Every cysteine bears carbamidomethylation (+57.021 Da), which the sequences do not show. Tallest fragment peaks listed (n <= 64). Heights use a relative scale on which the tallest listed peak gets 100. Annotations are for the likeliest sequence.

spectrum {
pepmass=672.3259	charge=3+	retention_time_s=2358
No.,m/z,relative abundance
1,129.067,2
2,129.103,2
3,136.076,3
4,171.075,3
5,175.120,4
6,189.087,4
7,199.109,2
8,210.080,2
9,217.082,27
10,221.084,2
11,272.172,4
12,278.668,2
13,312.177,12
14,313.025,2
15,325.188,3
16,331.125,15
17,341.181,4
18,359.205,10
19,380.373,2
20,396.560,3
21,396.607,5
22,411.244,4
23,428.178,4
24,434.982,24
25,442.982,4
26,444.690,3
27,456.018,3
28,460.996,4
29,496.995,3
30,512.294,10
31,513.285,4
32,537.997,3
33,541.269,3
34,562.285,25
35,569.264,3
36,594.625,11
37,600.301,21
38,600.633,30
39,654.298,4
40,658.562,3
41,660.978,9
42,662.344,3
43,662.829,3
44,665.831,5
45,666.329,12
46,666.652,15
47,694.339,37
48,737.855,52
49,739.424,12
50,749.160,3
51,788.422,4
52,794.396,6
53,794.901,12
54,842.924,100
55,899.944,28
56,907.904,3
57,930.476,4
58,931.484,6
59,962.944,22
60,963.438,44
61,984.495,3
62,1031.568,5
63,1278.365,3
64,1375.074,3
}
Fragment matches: 175.12 is y1, 312.18 is y2, 411.24 is y3, 512.29 is y4, 739.42 is y6, 665.83 is y11^2, 694.34 is y12^2, 737.86 is y13^2, 794.40 is y14^2, 842.92 is y15^2, 562.29 is y15^3, 899.94 is y16^2, 600.30 is y16^3, 217.08 is b2, 331.13 is b3, 428.18 is b4, 189.09 is a2, 666.65 is precursor-17^3, 325.19 is internal NPL, 136.08 is immonium Y, 600.63 is y16^3 isotope
Best hit: TDNPLSGGDQYQNITVHR [confident]
Mods: none | Monoisotopic mass: 2013.9504 Da | Error: +2.7 ppm | Species: Homo sapiens | Observed mass: 2013.956 Da | Order not shown by the fragments: T1-D2, G8-Q12, N13-I14

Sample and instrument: Material from Homo sapiens was analysed. Precursor fragmentation: HCD.